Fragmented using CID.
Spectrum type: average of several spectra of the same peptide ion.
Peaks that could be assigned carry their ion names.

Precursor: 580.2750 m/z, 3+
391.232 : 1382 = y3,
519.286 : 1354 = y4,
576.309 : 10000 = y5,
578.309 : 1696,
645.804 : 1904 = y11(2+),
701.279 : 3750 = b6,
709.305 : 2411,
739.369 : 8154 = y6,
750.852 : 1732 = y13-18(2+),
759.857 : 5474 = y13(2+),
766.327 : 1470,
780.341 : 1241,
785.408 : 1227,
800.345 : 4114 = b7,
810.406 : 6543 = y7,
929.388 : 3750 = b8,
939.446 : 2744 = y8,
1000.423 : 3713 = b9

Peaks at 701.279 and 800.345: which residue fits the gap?
The spacing comes out at 99.066. That corresponds to valine (V), residue mass 99.068.

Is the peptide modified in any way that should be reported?
No modifications to list.

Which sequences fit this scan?
GYDLHDVEAYGQMLK
Chance of being right: 0.99

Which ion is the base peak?
m/z 576.309 is labelled y5, which refers to the last 5 residues (GQMLK), charge 1+.